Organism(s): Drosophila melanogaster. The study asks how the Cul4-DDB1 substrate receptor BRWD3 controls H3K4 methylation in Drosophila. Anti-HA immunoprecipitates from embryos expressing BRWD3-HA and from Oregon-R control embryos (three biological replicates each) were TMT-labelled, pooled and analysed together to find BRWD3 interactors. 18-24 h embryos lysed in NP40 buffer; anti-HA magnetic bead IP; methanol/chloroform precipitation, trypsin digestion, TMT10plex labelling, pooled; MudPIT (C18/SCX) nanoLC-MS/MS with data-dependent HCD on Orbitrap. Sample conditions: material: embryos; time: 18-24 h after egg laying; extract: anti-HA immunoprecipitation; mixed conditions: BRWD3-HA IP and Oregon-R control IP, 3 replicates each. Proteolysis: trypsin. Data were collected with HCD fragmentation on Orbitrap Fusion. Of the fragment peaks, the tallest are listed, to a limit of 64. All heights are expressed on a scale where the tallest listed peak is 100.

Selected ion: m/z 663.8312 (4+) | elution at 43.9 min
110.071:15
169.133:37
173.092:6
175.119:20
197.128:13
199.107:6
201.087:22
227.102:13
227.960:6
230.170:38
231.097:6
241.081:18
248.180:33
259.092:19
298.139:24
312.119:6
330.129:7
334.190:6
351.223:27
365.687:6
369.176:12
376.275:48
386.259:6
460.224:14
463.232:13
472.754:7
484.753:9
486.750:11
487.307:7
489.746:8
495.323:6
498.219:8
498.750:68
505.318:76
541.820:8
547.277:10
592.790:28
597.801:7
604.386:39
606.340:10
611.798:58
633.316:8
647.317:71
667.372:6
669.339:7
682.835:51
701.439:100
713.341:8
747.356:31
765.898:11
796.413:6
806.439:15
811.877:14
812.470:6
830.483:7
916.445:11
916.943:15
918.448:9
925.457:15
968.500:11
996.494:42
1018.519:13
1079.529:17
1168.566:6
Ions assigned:
m/z 376.28: y1 +K[+229.1629]
m/z 505.32: y2 +E
m/z 604.39: y3 +V
m/z 701.44: y4 +P
m/z 351.22: y4^2
m/z 830.48: y5 +E
m/z 495.32: b2 +HK[+229.1629]
m/z 667.37: b4 +GD
m/z 334.19: b4^2
m/z 796.41: b5 +E
m/z 925.46: b6 +E
m/z 463.23: b6^2
m/z 996.49: b7 +A
m/z 498.75: b7^2
m/z 547.28: b8^2 +P
m/z 611.80: b9^2 +E
m/z 647.32: b10^2 +A
m/z 682.84: b11^2 +A
m/z 747.36: b12^2 +E
m/z 811.88: b13^2 +E
m/z 487.31: y2-H2O
m/z 812.47: y5-H2O
m/z 489.75: b7-H2O^2
m/z 968.50: a7
m/z 169.13: int(PV-CO)
m/z 173.09: int(EA-CO)
m/z 197.13: int(PV)
m/z 199.11: int(PE-CO)
m/z 201.09: int(EA)
m/z 227.10: int(PE)
m/z 231.10: int(EE-CO)
m/z 241.08: int(EE-H2O)
m/z 259.09: int(EE)
m/z 298.14: int(EAP)
m/z 312.12: int(EEA-H2O)
m/z 330.13: int(EEA)
m/z 369.18: int(APEA)
m/z 498.22: int(PEAAE)
m/z 110.07: imm. H
m/z 230.17: cleaved tag
Sequences that fit:
1. HK[+229.1629]GDEEAPEAAEEEAEPVEK[+229.1629], probability 99%
Modifications: a TMT 6/10/11-plex tag on K2 and a TMT 6/10/11-plex tag on K20 | Molecular formula: C107[13C]8H180N26[15N]2O43 | Error: -0.4 ppm | Share of listed intensity explained: 77% | Backbone bonds with an ion: 16 of 19 | Precursor neutral mass: 2651.296 Da